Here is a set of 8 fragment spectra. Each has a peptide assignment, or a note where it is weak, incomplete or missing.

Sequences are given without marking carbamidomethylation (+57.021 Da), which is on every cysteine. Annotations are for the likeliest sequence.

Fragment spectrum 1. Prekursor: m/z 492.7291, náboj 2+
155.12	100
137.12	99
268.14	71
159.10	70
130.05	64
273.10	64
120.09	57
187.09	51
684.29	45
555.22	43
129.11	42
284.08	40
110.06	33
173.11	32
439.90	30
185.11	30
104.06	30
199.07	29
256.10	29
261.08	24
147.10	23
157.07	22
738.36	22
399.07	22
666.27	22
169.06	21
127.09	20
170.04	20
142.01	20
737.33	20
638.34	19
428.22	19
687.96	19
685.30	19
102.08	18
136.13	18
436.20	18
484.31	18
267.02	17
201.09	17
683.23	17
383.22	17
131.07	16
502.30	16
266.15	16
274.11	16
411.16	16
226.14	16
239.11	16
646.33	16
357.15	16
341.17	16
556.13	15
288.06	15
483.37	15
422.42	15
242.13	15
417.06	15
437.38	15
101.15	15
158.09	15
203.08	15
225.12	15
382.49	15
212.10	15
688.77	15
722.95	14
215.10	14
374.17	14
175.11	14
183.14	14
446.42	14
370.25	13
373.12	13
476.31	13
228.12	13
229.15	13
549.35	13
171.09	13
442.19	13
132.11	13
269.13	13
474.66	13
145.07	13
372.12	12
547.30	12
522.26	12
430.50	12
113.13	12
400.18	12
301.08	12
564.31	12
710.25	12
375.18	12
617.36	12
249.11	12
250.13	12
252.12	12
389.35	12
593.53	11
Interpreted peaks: y1 +K[Label:13C(6)15N(2)] at 155.12; y2 +I at 268.14; y3 +D at 383.22; y5 +GD at 555.22; y6 +E at 684.29; b2 +NW at 301.08; y1-H2O at 137.12; b2-NH3 at 284.08; a2 at 273.10; immonium W at 159.10; y5 isotope at 556.13; y6 isotope at 685.30
Candidates:
#1 NWEGDDIK[Label:13C(6)15N(2)]: high
Modifications: a heavy SILAC label on K8
Precursor mass error: -0.3 ppm
Organism: Homo sapiens
Observed mass: 983.444 Da
Order not shown by the fragments: N1-W2, G4-D5

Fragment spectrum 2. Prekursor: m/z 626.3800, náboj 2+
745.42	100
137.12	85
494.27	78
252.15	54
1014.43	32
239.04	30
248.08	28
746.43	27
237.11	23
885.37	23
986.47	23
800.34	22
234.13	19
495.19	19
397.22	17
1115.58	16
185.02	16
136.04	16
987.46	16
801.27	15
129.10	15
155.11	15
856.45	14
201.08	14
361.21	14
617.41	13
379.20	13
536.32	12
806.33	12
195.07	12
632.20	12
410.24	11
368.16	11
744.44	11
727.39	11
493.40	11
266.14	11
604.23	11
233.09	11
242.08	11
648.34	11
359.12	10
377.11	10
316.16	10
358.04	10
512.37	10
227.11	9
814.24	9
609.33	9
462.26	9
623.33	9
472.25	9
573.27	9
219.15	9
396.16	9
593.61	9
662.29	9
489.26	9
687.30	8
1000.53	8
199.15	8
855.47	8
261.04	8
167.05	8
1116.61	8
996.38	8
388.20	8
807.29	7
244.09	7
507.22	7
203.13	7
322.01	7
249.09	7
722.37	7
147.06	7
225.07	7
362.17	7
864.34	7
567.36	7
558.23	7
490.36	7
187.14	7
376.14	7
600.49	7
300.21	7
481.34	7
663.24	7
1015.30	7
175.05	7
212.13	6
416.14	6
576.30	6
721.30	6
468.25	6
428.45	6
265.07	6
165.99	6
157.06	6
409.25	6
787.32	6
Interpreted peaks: y1 +K[Label:13C(6)15N(2)] at 155.11; y2 +P at 252.15; y3 +K[Label:13C(6)15N(2)] at 388.20; y5 +PY at 648.34; y6 +P at 745.42; y8 +IQ at 986.47; y8++ at 494.27; y9 +E at 1115.58; b2 +K[Label:13C(6)15N(2)]E at 266.14; b3 +I at 379.20; b4 +Q at 507.22; b5 +P at 604.23; b7 +PY at 864.34; b8 +K[Label:13C(6)15N(2)] at 1000.53; y1-H2O at 137.12; y2-H2O at 234.13; y7-NH3 at 856.45; b2-H2O at 248.08; b3-H2O at 361.21; b4-H2O at 489.26; a5 at 576.30; precursor-H2O++ at 617.41; immonium Y at 136.04; y6 isotope at 746.43; y8 isotope at 987.46; y9 isotope at 1116.61
Candidates:
#1 K[Label:13C(6)15N(2)]EIQPPYK[Label:13C(6)15N(2)]PK[Label:13C(6)15N(2)]: high
Modifications: a heavy SILAC label on K1, a heavy SILAC label on K8 and a heavy SILAC label on K10
Precursor mass error: +0.4 ppm
Organism: Homo sapiens
Observed mass: 1250.745 Da
Order not shown by the fragments: P6-Y7

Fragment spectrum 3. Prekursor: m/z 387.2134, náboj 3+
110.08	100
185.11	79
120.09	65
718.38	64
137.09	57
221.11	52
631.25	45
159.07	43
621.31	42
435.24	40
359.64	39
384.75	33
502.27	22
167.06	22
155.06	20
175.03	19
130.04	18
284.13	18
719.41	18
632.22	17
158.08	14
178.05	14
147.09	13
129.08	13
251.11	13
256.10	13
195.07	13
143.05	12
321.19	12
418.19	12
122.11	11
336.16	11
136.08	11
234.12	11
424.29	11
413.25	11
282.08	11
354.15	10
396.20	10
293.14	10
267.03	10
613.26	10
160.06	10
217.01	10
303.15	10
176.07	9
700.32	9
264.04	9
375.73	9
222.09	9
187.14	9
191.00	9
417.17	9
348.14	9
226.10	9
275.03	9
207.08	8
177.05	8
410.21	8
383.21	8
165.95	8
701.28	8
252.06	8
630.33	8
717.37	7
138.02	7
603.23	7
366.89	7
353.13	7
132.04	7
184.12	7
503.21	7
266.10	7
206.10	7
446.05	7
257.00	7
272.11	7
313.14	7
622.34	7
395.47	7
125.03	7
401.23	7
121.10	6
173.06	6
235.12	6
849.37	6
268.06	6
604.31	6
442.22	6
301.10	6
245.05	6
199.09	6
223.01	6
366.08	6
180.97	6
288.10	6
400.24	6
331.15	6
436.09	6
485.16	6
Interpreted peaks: y1 +R[Label:13C(6)15N(4)] at 185.11; y2 +K[Label:13C(6)15N(2)] at 321.19; y3 +N at 435.24; y4 +W at 621.31; y5 +P at 718.38; y5++ at 359.64; y6 +M at 849.37; b4 at 442.22; y1-H2O at 167.06; y3-NH3 at 418.19; b2-H2O at 206.10; b2-NH3 at 207.08; b3-H2O at 293.14; immonium W at 159.07; y3 isotope at 436.09; y4 isotope at 622.34; y5 isotope at 719.41
Candidates:
#1 K[Label:13C(6)15N(2)]SSMPWNK[Label:13C(6)15N(2)]R[Label:13C(6)15N(4)]: high
Modifications: a heavy SILAC label on K1, a heavy SILAC label on K8 and a heavy SILAC label on R9
Precursor mass error: +0.5 ppm
Organism: Homo sapiens
Observed mass: 1158.618 Da
Order not shown by the fragments: K1-S3

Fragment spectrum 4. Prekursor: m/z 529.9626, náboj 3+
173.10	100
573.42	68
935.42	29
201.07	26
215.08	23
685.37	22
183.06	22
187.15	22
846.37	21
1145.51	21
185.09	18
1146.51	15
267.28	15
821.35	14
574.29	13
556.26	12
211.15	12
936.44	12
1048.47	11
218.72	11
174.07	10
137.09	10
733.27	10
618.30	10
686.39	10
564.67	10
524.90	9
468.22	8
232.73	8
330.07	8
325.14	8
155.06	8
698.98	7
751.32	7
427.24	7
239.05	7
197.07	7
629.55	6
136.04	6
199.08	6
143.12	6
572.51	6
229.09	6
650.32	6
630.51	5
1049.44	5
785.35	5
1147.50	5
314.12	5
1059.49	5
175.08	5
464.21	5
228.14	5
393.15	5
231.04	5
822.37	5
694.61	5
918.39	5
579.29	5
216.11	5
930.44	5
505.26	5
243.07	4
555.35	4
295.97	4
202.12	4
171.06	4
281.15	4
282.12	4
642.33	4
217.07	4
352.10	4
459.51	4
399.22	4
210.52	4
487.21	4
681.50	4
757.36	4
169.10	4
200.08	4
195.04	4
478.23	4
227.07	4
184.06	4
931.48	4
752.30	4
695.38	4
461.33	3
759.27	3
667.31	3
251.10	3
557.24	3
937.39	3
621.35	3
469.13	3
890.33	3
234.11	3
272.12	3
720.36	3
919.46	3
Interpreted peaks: y1 +R[Label:13C(6)15N(4)] at 185.09; y2 +E at 314.12; y3 +I at 427.24; y4 +E at 556.26; y5 +E at 685.37; y6 +K[Label:13C(6)15N(2)] at 821.35; y7 +N at 935.42; y7++ at 468.22; y8 +L at 1048.47; y8++ at 524.90; y9 +P at 1145.51; y9++ at 573.42; b2 +TV at 201.07; b3 +E at 330.07; y5-H2O at 667.31; b2-H2O at 183.06; a2 at 173.10; y4 isotope at 557.24; y5 isotope at 686.39; y6 isotope at 822.37; y7 isotope at 936.44; y8 isotope at 1049.44; y9 isotope at 1146.51
Candidates:
#1 TVELPLNK[Label:13C(6)15N(2)]EEIER[Label:13C(6)15N(4)]: high
Modifications: a heavy SILAC label on K8 and a heavy SILAC label on R13
Precursor mass error: +1.6 ppm
Organism: Homo sapiens
Observed mass: 1586.866 Da
Order not shown by the fragments: T1-V2

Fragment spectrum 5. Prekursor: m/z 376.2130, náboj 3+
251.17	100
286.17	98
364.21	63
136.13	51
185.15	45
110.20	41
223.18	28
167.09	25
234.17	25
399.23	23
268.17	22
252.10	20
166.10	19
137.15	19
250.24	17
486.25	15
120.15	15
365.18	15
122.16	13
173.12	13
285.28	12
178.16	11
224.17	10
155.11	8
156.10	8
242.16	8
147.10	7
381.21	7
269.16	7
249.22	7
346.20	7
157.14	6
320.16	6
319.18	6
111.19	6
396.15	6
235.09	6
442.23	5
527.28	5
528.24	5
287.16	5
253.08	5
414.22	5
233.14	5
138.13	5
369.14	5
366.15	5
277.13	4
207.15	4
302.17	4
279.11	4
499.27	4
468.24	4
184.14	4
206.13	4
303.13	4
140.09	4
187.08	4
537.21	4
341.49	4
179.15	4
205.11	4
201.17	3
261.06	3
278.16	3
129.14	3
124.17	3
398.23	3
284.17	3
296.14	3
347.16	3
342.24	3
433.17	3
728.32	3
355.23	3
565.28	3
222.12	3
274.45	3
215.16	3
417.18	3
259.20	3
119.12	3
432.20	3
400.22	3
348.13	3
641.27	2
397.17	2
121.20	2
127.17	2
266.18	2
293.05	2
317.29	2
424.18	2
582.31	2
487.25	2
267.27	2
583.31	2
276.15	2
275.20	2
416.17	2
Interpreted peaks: y1 +R[Label:13C(6)15N(4)] at 185.15; y2 +T at 286.17; y3 +L at 399.23; y4 +S at 486.25; b2 +LH at 251.17; b3 +L at 364.21; b4 +Y at 527.28; b5 +N at 641.27; b6 +S at 728.32; y1-H2O at 167.09; y2-H2O at 268.17; a2 at 223.18; immonium H at 110.20; immonium Y at 136.13; b3 isotope at 365.18; y3 isotope at 400.22; y4 isotope at 487.25
Candidates:
#1 LHLYNSLTR[Label:13C(6)15N(4)]: high
Modifications: a heavy SILAC label on R9
Precursor mass error: +0.1 ppm
Organism: Homo sapiens
Observed mass: 1125.617 Da
Order not shown by the fragments: L1-H2

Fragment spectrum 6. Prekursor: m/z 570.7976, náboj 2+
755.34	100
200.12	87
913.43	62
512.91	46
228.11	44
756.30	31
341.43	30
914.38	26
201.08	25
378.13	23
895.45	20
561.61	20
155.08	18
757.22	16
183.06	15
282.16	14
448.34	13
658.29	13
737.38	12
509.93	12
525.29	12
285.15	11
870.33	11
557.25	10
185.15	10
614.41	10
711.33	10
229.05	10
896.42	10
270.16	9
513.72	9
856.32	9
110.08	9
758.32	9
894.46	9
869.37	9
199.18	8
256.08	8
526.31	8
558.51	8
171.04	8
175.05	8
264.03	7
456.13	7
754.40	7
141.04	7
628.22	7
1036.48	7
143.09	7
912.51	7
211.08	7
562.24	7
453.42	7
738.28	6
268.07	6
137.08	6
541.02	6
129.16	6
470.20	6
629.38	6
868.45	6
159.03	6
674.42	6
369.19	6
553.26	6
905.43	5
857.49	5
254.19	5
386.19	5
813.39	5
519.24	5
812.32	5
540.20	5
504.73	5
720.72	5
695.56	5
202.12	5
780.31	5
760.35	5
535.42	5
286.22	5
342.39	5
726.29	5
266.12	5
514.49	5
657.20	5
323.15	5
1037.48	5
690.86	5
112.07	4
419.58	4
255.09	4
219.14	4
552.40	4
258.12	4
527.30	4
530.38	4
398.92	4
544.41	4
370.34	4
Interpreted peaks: y1 +R[Label:13C(6)15N(4)] at 185.15; y2 +P at 282.16; y4 +ST at 470.20; y5 +S at 557.25; y6 +T at 658.29; y7 +P at 755.34; y7++ at 378.13; y8 +T at 856.32; y9 +G at 913.43; b2 +NL at 228.11; b3 +G at 285.15; b4 +T at 386.19; y5-NH3 at 540.20; y5-H2O++ at 270.16; y7-H2O at 737.38; y9-H2O at 895.45; y9-H2O++ at 448.34; b2-NH3 at 211.08; b3-NH3 at 268.07; b4-NH3 at 369.19; a2 at 200.12; precursor-H2O++ at 561.61; y7 isotope at 756.30; y8 isotope at 857.49; y9 isotope at 914.38
Candidates:
#1 NLGTPTSSTPR[Label:13C(6)15N(4)]: high
Modifications: a heavy SILAC label on R11
Precursor mass error: -0.3 ppm
Organism: Homo sapiens
Observed mass: 1139.581 Da
Order not shown by the fragments: N1-L2, S8-T9

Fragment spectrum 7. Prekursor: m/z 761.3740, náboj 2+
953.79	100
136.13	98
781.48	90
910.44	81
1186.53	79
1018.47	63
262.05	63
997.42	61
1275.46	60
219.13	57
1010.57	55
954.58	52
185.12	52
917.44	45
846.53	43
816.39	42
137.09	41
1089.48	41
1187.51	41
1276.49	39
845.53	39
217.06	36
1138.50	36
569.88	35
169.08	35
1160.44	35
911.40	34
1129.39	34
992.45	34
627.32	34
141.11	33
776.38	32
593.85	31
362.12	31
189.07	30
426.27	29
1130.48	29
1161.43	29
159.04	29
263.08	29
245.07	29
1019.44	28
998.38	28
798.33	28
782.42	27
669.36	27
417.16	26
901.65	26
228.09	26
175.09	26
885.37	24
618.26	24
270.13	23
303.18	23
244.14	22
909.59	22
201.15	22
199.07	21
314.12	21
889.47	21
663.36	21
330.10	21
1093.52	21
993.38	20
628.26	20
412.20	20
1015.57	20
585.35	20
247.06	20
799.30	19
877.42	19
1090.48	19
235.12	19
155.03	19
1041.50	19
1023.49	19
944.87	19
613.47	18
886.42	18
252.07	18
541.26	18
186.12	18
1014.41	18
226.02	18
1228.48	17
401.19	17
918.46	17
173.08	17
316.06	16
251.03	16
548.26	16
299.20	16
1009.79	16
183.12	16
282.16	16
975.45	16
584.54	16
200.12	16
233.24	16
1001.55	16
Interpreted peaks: nothing assigned
Candidates: no confident match
Observed mass: 1520.733 Da

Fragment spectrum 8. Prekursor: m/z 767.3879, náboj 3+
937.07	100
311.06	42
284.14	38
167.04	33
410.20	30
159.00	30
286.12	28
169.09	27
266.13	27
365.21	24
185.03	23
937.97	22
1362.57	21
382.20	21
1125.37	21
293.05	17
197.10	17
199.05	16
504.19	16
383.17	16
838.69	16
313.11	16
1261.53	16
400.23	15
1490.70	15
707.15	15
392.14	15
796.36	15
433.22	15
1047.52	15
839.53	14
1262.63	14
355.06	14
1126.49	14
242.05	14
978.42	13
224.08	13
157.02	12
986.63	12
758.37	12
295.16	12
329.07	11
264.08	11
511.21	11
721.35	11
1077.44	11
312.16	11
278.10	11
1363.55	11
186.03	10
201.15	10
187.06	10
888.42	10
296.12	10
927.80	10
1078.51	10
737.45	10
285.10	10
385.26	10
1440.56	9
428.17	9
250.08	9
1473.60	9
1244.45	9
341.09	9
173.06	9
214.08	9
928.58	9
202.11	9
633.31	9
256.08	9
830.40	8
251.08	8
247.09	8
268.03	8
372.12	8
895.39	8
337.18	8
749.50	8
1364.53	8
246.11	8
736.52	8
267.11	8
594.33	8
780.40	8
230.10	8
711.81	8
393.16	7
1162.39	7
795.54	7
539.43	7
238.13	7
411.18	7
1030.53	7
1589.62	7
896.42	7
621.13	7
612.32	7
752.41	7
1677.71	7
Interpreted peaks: y2 +MK[Label:13C(6)15N(2)] at 286.12; y3 +F at 433.22; y4 +A at 504.19; y5 +E at 633.31; y6 +Y at 796.36; y7 +V at 895.39; y9 +DD at 1125.37; y10 +K[Label:13C(6)15N(2)] at 1261.53; y11 +T at 1362.57; y12 +Q at 1490.70; y13 +V at 1589.62; y13++ at 795.54; y15++ +VS at 888.42; y16++ +P at 937.07; y17++ +V at 986.63; b3 +SGP at 242.05; b4 +S at 329.07; b5 +V at 428.17; y12-NH3 at 1473.60; b3-H2O at 224.08; b4-H2O at 311.06; b5-H2O at 410.20; b11-H2O++ at 511.21; a3 at 214.08; b5-H2O isotope at 411.18; y9 isotope at 1126.49; y10 isotope at 1262.63; y11 isotope at 1363.55
Candidates:
#1 SGPSVPVSVQTK[Label:13C(6)15N(2)]DDVYEAFMK[Label:13C(6)15N(2)]: high
Modifications: a heavy SILAC label on K12 and a heavy SILAC label on K21
Precursor mass error: +1.8 ppm
Organism: Homo sapiens
Observed mass: 2299.142 Da
Order not shown by the fragments: S1-P3, V7-S8, M20-K21

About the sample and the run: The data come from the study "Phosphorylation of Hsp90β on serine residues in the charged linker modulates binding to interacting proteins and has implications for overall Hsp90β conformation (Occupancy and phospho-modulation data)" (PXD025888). organism=Homo sapiens. Spectra from Orbitrap Fusion. MS2 resolution: low (0.5 m/z tolerance).